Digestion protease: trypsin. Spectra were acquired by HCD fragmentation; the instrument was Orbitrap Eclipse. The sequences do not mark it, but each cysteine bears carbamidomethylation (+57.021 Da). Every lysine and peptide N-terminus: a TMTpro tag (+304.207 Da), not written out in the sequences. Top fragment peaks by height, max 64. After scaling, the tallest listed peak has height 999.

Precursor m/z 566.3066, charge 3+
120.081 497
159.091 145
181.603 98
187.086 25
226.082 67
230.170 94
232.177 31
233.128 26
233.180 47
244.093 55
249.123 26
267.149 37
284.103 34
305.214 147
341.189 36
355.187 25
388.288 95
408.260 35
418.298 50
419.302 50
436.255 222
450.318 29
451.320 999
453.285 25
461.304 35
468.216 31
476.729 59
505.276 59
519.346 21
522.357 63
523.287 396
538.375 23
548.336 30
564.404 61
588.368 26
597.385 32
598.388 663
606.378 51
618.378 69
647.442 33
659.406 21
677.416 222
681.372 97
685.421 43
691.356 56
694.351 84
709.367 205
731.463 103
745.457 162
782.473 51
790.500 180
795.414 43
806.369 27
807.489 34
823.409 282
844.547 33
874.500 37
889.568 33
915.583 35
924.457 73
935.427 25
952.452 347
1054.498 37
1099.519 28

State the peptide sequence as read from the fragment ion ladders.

Precursor (3+) at m/z 566.3066: neutral mass 1695.898 Da.

y ions, from the C-terminus, starting at water plus a proton (19.018):
y1 451.320: +432.302 = K(+304.21)
y2 598.388: +147.068 = F
y3 745.457: +147.069 = F
y4 874.500: +129.043 = E
How far from the last y ion to MH+? 822.41 = a gap, left open

b series, N-terminal residue first, counted from a proton (1.007):
b1 436.255: +435.248 = M with the terminal +304.21
b2 523.287: +87.032 = S
b3 709.367: +186.080 = W
b4 823.409: +114.042 = N
b5 952.452: +129.043 = E
b6 1099.519: +147.067 = F
MH+ - H2O - last b ion: 579.38 = a mass that would fit F + K(+304.21)

The peptide comes out as MSWNEFFK, calculated mass 1695.894 Da.

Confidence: almost certain
Explained peaks: 451.32 -> y1, 598.39 -> y2, 745.46 -> y3, 874.50 -> y4, 436.26 -> b1, 523.29 -> b2, 709.37 -> b3, 823.41 -> b4, 952.45 -> b5, 1099.52 -> b6, 505.28 -> b2-18, 691.36 -> b3-18, 935.43 -> b5-17, 408.26 -> a1, 681.37 -> a3, 795.41 -> a4, 924.46 -> a5, 226.08 -> int. NE-18, 244.09 -> int. NE, 120.08 -> immonium F, 159.09 -> immonium W, 305.21 -> whole tag